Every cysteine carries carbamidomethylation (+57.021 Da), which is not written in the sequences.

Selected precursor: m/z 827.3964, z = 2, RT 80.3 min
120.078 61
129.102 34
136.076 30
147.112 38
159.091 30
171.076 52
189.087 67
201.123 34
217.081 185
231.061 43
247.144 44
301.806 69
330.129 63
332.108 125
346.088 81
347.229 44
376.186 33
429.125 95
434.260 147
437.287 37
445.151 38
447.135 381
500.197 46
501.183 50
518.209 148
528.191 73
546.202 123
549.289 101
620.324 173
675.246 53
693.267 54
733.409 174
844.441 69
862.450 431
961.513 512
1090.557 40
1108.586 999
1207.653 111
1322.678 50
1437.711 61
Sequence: TDDDVFVELADSSLK
Estimated probability: 0.99
Alternatives: nothing close
Modifications: none; Formula: C71H112N16O29; Precursor mass error: +0.1 ppm; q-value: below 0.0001; Protein: rRNA biogenesis protein RRP5 (SMACR_00089, A0A8S8ZGI9); Protein positions: 725-739; Observed mass: 1652.778 Da; Order taken from the database: T1-D2, S13-L14
Annotation:
immonium F: 120.078
y1-H2O: 129.102
y1: 147.112
a2: 189.087
int(SL): 201.123
b2: 217.081
int(DD): 231.061
int(VF): 247.144
int(DDV): 330.129
b3: 332.108
int(DDD): 346.088
y3: 347.229
int(FVE): 376.186
b4-H2O: 429.125
y4: 434.260
b4: 447.135
a5: 518.209
b5-H2O: 528.191
b5: 546.202
y5: 549.289
y6: 620.324
b6: 693.267
y7: 733.409
y8-H2O: 844.441
y8: 862.450
y9: 961.513
y10: 1108.586
y11: 1207.653
y12: 1322.678
y13: 1437.711

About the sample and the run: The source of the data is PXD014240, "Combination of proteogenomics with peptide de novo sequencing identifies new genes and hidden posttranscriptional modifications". The sample was taken from Sordaria macrospora. Digested with trypsin.